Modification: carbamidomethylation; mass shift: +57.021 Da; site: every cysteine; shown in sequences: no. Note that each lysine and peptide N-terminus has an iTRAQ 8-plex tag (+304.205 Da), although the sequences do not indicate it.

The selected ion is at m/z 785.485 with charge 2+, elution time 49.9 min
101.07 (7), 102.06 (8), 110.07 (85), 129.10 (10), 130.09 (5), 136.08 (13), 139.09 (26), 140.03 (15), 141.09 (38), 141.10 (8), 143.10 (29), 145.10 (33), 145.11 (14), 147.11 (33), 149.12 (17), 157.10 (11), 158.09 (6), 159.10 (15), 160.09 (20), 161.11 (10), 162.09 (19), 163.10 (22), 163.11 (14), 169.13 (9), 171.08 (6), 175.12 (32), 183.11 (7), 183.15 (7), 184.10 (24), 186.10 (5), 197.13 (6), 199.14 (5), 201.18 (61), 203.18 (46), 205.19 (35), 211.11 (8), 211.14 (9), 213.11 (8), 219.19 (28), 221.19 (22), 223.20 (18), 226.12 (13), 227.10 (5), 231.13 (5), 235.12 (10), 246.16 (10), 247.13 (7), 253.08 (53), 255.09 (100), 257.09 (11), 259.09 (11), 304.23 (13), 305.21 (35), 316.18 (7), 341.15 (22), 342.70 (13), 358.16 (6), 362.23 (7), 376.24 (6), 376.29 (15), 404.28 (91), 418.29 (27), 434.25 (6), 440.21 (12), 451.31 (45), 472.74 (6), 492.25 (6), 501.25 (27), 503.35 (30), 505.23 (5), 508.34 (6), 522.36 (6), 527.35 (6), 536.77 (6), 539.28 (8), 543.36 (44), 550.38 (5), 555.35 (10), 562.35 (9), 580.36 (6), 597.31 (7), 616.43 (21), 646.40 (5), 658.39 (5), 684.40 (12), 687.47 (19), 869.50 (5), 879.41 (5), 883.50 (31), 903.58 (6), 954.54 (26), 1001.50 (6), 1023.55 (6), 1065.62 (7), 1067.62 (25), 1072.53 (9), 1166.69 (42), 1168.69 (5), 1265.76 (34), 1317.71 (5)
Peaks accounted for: 404.28 = b1 | 543.36 = y5 | 1166.69 = y11 | 175.12 = y1 | 883.50 = y8 | 503.35 = b2 | 954.54 = y9 | 1067.62 = y10 | 341.15 = internal-PQD | 616.43 = b3 | 687.47 = b4 | 376.29 = a1 | 440.21 = internal-PQDV | 246.16 = y2 | 539.28 = internal-PQDVV | 101.07 = immonium Q | 158.09 = y1-17 | 658.39 = y6
Plausible peptides: {"VVLAPQDVVVAR": 0.99}
Explained intensity: 25%
Cleavages seen: 8 of 11
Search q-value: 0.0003
Species: Homo sapiens

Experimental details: Sample: Homo sapiens. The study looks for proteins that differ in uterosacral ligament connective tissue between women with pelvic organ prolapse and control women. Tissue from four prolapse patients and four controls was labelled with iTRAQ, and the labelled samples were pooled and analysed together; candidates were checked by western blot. Sample details: material: uterosacral ligament connective tissue. The digest was prepared with trypsin. MS used: Q Exactive.